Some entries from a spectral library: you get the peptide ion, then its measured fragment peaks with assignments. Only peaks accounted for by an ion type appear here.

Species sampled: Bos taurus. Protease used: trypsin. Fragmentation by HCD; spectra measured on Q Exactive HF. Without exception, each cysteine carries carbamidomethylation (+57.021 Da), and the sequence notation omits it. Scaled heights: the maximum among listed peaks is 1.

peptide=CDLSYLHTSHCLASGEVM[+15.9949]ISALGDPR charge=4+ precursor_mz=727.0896
> peak 110.070 I=0.144 imm. H
> peak 136.074 I=0.098 imm. Y
> peak 175.119 I=0.261 y1
> peak 272.172 I=1.000 y2
> peak 276.064 I=0.054 b2
> peak 444.218 I=0.100 y4
> peak 557.297 I=0.074 y5
> peak 628.330 I=0.145 y6
> peak 687.785 I=0.082 b11(2+)
> peak 715.376 I=0.231 y7
> peak 744.321 I=0.069 b12(2+)
> peak 779.841 I=0.089 b13(2+)
> peak 823.363 I=0.077 b14(2+)
> peak 828.442 I=0.115 y8
> peak 851.869 I=0.057 b15(2+)
> peak 916.391 I=0.394 b16(2+)
> peak 965.916 I=0.117 b17(2+)
> peak 966.422 I=0.154 b17(2+) M+1
> peak 1039.449 I=0.067 b18(2+)
Certainty: very high, 99%